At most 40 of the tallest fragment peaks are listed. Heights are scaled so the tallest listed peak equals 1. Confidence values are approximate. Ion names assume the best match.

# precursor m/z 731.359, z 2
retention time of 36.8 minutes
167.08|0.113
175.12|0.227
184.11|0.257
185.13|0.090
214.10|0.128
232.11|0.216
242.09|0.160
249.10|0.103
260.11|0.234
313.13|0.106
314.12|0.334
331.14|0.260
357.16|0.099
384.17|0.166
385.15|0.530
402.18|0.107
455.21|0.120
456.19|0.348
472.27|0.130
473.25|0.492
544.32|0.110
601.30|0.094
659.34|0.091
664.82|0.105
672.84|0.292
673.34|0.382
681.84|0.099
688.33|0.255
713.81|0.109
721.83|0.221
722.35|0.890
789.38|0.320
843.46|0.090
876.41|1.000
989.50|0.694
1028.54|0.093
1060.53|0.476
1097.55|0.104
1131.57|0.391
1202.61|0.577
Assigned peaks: y1+ +R (175.12); y4+ +PSN (473.25); y5+ +Q (601.30); y6+ +S (688.33); y7+ +T (789.38); y8+ +S (876.41); y9+ +L (989.50); y10+ +A (1060.53); y11+ +A (1131.57); y12+ +A (1202.61); b2+ +QM (260.11); b3+ +A (331.14); b4+ +A (402.18); b7+ +ALS (673.34); b2-H2O+ (242.09); b3-H2O+ (313.13); b3-NH3+ (314.12); b4-H2O+ (384.17); b4-NH3+ (385.15); b5-H2O+ (455.21); b5-NH3+ (456.19); a2+ (232.11); precursor-H2O++ (722.35); int(AL) (185.13)
Best hit: QMAAALSTSQPSNR (confidence 99%)
PTMs: none
Bonds covered: 10 of 13

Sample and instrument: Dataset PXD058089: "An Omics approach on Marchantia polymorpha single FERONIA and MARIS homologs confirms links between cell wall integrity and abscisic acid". Biological source: Marchantia polymorpha. Experimental condition: run type: fraction series; material: thallus with rhizoids; pooled conditions: Tak-1, Tak-2, Mpfer-1, Mpmri-1; extract: strong cation exchange fractionation; fraction: SCX fraction 5. The enzyme used for digestion was trypsin. Spectra were recorded on Q Exactive Plus using HCD fragmentation.